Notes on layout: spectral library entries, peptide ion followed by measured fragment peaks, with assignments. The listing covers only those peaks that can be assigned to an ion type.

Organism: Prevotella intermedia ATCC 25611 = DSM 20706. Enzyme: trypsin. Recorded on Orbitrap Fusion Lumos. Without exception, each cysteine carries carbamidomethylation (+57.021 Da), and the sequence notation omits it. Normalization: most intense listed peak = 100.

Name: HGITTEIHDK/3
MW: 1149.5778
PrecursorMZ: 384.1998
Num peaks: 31
84.044 8 immonium E-H2O
84.080 14 immonium K-NH3
86.096 27 immonium L/I
102.055 24 immonium E
110.071 100 immonium H
129.102 10 y1-H2O
130.086 6 y1-NH3
147.113 12 y1
195.087 61 b2
196.109 7 b4-H2O²⁺
200.103 11 y3²⁺
215.139 5 IT internal
251.150 23 IH internal
253.093 60 HD internal
256.645 7 y4²⁺
262.140 30 y2
280.178 10 a3
290.161 33 b3-H2O
308.172 48 b3
366.178 12 IHD internal
381.188 12 y3-H2O
391.209 45 b4-H2O
399.199 62 y3
409.220 19 b4
492.257 23 b5-H2O
510.270 7 b5
512.283 16 y4
621.302 10 b6-H2O
623.311 11 y5-H2O
639.311 6 b6
641.324 11 y5
Posterior probability: 99%

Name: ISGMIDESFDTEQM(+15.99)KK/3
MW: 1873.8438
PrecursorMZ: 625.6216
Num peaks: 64
104.053 39 immonium M
120.081 38 immonium F
129.102 41 y1-H2O
130.086 15 y1-NH3
147.113 32 y1
161.074 25 GM-CO internal
173.128 95 a2
183.113 10 b2-H2O
189.069 30 GM internal
201.123 79 b2
217.082 14 ES internal
229.118 29 ID internal
235.109 9 SF internal
240.135 33 b3-H2O
245.077 16 DE internal
258.145 32 b3
275.208 22 y2
276.102 78 QM(+15.99) internal
276.138 8 M(+15.99)K internal
314.099 18 DES-H2O internal
332.109 12 DES internal
358.162 10 IDE internal
360.159 15 MID internal
361.190 24 a4
371.176 13 b4-H2O
389.186 14 b4
422.244 17 y3
532.291 13 y4-H2O
550.300 22 y4
565.264 17 y9²⁺
620.777 19 y10-H2O²⁺
629.788 18 y10²⁺
630.285 18 y10²⁺ M+1
679.346 30 y5
687.299 71 y11²⁺
711.843 17 y12-CH4SO²⁺
712.345 20 y12-CH4SO²⁺ M+1
716.394 26 y6-CH4SO
743.841 48 y12²⁺
744.342 72 y12²⁺ M+1
780.391 46 y6
805.870 15 y14-CH4SO²⁺
806.376 20 y14-CH4SO²⁺ M+1
831.423 33 y7-CH4SO
837.871 44 y14²⁺
838.373 78 y14²⁺ M+1
849.391 29 y15-CH4SO²⁺
849.892 39 y15-CH4SO²⁺ M+1
881.387 78 y15²⁺
881.890 100 y15²⁺ M+1
895.419 56 y7
978.488 35 y8-CH4SO
1042.484 63 y8
1065.521 39 y9-CH4SO
1111.513 10 y9-H2O
1129.521 61 y9
1130.523 70 y9 M+1
1194.570 22 y10-CH4SO
1240.549 13 y10-H2O
1258.562 36 y10
1309.590 46 y11-CH4SO
1310.595 60 y11-CH4SO M+1
1373.587 69 y11
1374.588 82 y11 M+1
Posterior probability: 99%

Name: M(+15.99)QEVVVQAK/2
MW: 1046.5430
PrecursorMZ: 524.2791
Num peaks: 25
84.044 9 immonium E-H2O
84.080 34 immonium K-NH3
101.071 14 immonium Q
129.102 100 y1-H2O
130.086 14 y1-NH3
147.113 34 y1
200.139 8 y2-H2O
201.123 7 y2-NH3
212.103 11 b2-CH4SO
218.150 24 y2
259.075 11 b2-NH3
276.101 28 b2
310.177 8 EVV-H2O internal
328.187 13 EVV internal
428.250 7 y4-NH3
445.277 62 y4
476.217 5 a4
492.280 33 precursor-CH4SO²⁺
504.213 15 b4
515.768 9 precursor-NH3²⁺
544.346 41 y5
603.282 5 b5
772.457 63 y7
883.489 22 y8-NH3
900.515 10 y8
Posterior probability: 99%